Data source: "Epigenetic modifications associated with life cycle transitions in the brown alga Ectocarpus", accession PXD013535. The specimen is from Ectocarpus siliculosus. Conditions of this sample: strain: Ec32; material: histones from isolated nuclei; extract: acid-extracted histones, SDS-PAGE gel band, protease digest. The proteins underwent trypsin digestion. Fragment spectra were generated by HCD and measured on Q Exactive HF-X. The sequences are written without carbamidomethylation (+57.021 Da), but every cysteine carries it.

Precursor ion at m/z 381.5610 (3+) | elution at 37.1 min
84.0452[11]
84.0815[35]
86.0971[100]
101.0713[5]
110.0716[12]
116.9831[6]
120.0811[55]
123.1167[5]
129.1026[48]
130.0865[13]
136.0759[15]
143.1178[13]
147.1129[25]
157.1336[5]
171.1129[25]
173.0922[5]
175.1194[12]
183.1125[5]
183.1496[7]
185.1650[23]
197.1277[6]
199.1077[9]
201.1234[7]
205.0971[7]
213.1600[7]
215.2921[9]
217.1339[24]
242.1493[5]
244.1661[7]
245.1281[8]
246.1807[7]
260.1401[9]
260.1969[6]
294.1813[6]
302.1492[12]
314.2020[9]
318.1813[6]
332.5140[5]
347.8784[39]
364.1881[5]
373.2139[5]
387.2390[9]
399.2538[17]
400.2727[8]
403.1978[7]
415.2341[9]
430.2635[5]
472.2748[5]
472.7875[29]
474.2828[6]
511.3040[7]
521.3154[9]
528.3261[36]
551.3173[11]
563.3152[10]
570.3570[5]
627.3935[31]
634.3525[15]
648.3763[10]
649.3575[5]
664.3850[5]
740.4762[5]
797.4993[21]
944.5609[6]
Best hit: TPFGIVQRPK
Est. probability: 99%
Other candidates: none found
Calculated mass: 1141.6608 Da
Mass error: +0.3 ppm
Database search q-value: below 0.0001
Neutral mass: 1141.661 Da
Order taken from the database: Q7-R8
Labelled peaks:
84.0452[11] (imm Q-NH3)
84.0815[35] (imm K-NH3)
86.0971[100] (imm L/I)
101.0713[5] (imm Q)
110.0716[12] (?)
116.9831[6] (?)
120.0811[55] (imm F)
123.1167[5] (?)
129.1026[48] (y(1)-H2O)
130.0865[13] (y(1)-NH3)
136.0759[15] (?)
143.1178[13] (?)
147.1129[25] (y(1))
157.1336[5] (?)
171.1129[25] (a(2))
173.0922[5] (?)
175.1194[12] (?)
183.1125[5] (?)
183.1496[7] (?)
185.1650[23] (IV-CO internal)
197.1277[6] (?)
199.1077[9] (b(2))
201.1234[7] (?)
205.0971[7] (FG internal)
213.1600[7] (IV internal)
215.2921[9] (?)
217.1339[24] (PF-CO internal)
242.1493[5] (?)
244.1661[7] (y(2))
245.1281[8] (PF internal)
246.1807[7] (?)
260.1401[9] (?)
260.1969[6] (?)
294.1813[6] (?)
302.1492[12] (PFG internal)
314.2020[9] (y(5)++)
318.1813[6] (a(3))
332.5140[5] (?)
347.8784[39] (y(9)+++)
364.1881[5] (?)
373.2139[5] (?)
387.2390[9] (?)
399.2538[17] (y(7)++)
400.2727[8] (?)
403.1978[7] (b(4))
415.2341[9] (PFGI internal)
430.2635[5] (?)
472.2748[5] (?)
472.7875[29] (y(8)++)
474.2828[6] (?)
511.3040[7] (y(4)-NH3)
521.3154[9] (y(9)++)
528.3261[36] (y(4))
551.3173[11] (?)
563.3152[10] (?)
570.3570[5] (?)
627.3935[31] (y(5))
634.3525[15] (?)
648.3763[10] (?)
649.3575[5] (?)
664.3850[5] (?)
740.4762[5] (y(6))
797.4993[21] (y(7))
944.5609[6] (y(8))